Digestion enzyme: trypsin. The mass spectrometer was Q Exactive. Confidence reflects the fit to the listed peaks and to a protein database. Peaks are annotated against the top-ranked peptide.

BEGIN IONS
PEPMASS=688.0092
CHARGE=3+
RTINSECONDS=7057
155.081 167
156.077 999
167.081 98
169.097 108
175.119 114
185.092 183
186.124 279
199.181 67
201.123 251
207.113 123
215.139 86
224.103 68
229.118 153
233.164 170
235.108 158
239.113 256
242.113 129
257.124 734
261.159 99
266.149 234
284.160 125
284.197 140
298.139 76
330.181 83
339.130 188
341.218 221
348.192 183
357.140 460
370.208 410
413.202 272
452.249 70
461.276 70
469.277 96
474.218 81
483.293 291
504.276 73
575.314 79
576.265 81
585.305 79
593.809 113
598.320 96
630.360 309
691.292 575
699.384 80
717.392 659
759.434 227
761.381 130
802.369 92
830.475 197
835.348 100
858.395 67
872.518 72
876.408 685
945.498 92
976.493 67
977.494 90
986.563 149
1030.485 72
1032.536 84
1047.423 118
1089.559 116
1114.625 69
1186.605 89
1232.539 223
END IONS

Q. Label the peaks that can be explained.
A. 156.077 [y1]; 257.124 [y2]; 483.293 [y4]; 630.360 [y5]; 717.392 [y6]; 830.475 [y7]; 945.498 [y8]; 1032.536 [y9]; 1089.559 [y10]; 1186.605 [y11]; 593.809 [y11²⁺]; 186.124 [b2]; 370.208 [b4]; 469.277 [b5]; 598.320 [b6]; 761.381 [b7]; 876.408 [b8]; 1030.485 [b10]; 1232.539 [b12]; 239.113 [y2-H2O]; 699.384 [y6-H2O]; 169.097 [b2-NH3]; 266.149 [b3-NH3]; 452.249 [b5-NH3]; 858.395 [b8-H2O]; 155.081 [internal-PG]; 167.081 [internal-PS-H2O]; 185.092 [internal-PS]; 201.123 [internal-LS]; 207.113 [internal-SF-CO]; 215.139 [internal-LT]; 224.103 [internal-PGS-H2O]; 229.118 [internal-VE]; 233.164 [internal-FL-CO]; 235.108 [internal-SF]; 242.113 [internal-PGS]; 261.159 [internal-FL]; 284.160 [internal-PSV]; 330.181 [internal-LSF-H2O]; 348.192 [internal-LSF]; 357.140 [internal-DPGS]; 413.202 [internal-PSVE]; 461.276 [internal-LSFL]; 576.265 [internal-PSVEY]; 691.292 [internal-PSVEYD]

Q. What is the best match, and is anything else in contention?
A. {"GKPSVEYDPGSDLSFLLTH": "99%"}

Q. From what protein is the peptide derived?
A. Alpha-aspartyl dipeptidase (si:dkey-69o16.5, A0A8C4EN86), residues 222 to 240.

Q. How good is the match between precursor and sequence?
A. Calculation gives m/z 688.0091, hence an error of +0.1 ppm.

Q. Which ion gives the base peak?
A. Identity of m/z 156.077: y1 - the last residue (H), charge 1+.

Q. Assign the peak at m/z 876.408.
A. m/z 876.408 corresponds to b8, i.e. the first 8 residues (GKPSVEYD), charge 1+.